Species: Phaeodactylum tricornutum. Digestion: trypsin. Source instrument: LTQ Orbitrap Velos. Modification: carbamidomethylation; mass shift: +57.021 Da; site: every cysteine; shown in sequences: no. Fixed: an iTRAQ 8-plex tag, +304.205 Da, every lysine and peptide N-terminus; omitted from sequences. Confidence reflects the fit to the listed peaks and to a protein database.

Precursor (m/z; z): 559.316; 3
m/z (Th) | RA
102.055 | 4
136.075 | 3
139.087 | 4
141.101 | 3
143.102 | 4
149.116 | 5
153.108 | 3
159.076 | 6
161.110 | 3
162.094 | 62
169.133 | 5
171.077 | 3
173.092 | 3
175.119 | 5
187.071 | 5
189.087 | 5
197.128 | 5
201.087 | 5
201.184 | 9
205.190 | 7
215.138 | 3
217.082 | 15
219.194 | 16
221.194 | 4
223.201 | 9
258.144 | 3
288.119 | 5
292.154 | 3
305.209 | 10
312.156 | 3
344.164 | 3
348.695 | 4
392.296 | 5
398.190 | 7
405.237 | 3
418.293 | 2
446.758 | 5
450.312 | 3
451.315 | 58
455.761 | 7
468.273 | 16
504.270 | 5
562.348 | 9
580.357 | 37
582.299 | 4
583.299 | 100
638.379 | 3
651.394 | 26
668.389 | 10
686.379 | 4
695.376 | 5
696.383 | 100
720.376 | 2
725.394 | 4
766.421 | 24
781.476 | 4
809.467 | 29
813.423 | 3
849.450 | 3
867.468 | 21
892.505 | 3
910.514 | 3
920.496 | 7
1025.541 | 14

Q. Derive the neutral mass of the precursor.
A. A neutral mass of 1674.926 Da follows from (m/z − 1.00728) × 3.

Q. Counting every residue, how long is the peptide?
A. A total of 9 residues.

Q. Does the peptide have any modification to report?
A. None.

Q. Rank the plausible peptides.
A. YDLLTDAEK 0.99

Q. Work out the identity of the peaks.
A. y1 451.315, y2 580.357, y3 651.394, y4 766.421, y5 867.468, b1 468.273, b2 583.299, b3 696.383, b4 809.467, b5 910.514, b6 1025.541, y2-H2O 562.348, y5-H2O 849.450, b5-H2O 892.505, a3 668.389, a4 781.476, internal-DA-CO 159.076, internal-AE-CO 173.092, internal-DA 187.071, internal-TD-CO 189.087, internal-LT-H2O 197.128, internal-AE 201.087, internal-LT 215.138, internal-TD 217.082, internal-TDA 288.119, E immonium 102.055, Y immonium 136.075, whole tag 305.209

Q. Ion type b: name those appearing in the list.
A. b1, b2, b3, b4, b5 and b6.

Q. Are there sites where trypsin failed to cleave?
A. Missed cleavages: none.